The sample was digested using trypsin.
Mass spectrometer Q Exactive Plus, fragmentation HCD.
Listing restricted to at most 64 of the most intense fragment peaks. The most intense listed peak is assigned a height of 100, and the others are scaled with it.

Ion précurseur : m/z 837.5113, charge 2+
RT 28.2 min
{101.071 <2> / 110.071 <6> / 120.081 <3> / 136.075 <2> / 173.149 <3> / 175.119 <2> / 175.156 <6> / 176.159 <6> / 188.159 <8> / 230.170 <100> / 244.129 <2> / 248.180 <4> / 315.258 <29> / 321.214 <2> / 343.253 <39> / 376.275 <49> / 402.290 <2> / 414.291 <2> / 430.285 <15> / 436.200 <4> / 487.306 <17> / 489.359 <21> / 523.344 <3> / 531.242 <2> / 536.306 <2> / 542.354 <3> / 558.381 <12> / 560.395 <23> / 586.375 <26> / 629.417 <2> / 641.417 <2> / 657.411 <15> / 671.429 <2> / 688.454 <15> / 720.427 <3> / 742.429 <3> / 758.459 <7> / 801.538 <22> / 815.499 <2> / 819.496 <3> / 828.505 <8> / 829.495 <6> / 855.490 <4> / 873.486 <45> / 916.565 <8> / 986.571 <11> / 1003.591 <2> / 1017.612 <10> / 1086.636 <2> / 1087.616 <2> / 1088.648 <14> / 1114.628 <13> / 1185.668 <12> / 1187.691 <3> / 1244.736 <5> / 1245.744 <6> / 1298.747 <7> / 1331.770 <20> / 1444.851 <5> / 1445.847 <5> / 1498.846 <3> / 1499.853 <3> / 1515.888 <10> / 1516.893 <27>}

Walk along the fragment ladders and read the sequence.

With a charge of 2+, the precursor at m/z 837.5113 amounts to 1673.008 Da as a neutral molecule.

y ladder, starting at 19.018 for water plus a proton, read from the C-terminus:
y1 376.275: +357.257 = K(+229.16)
y2 489.359: +113.084 = L/I
y3 560.395: +71.036 = A
y4 688.454: +128.059 = Q
y5 801.538: +113.084 = L/I
y6 916.565: +115.027 = D
y7 1017.612: +101.047 = T
y8 1088.648: +71.036 = A
y? 1244.736: +156.088 = possibly R, or G + V
y? 1331.770: +87.034 = S
Last y ion to whole peptide (MH+): 342.25 = L/I with the terminal +229.16

b ladder (N-terminus first), start = proton (1.007):
b1 343.253: +342.246 = L/I with the terminal +229.16
b2 430.285: +87.032 = S
b3 487.306: +57.021 = G
b4 586.375: +99.069 = V
b5 657.411: +71.036 = A
b6 758.459: +101.048 = T
b7 873.486: +115.027 = D
b8 986.571: +113.085 = L/I
b9 1114.628: +128.057 = Q
b10 1185.668: +71.040 = A
b11 1298.747: +113.079 = L/I
From the final b ion to the full peptide (MH+, water subtracted): 357.26 = K(+229.16)

The peptide in the match is [+229.1629]-ISGVATDIQALK[+229.1629], at 1673.013 Da by calculation. The mass differences alone cannot distinguish L from I.

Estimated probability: 99%
Peak labels: 101.071 [Q immonium]; 230.170 [tag ion]; 244.129 [internal SGV]; 315.258 [a1]; 343.253 [b1]; 376.275 [y1]; 402.290 [a2]; 430.285 [b2]; 487.306 [b3]; 489.359 [y2]; 558.381 [a4]; 560.395 [y3]; 586.375 [b4]; 629.417 [a5]; 657.411 [b5]; 671.429 [y4-17]; 688.454 [y4]; 758.459 [b6]; 801.538 [y5]; 828.505 [precursor-18^2+]; 873.486 [b7]; 916.565 [y6]; 986.571 [b8]; 1017.612 [y7]; 1086.636 [a9]; 1088.648 [y8]; 1114.628 [b9]; 1185.668 [b10]; 1244.736 [y10]; 1245.744 [y10 isotope]; 1298.747 [b11]; 1331.770 [y11]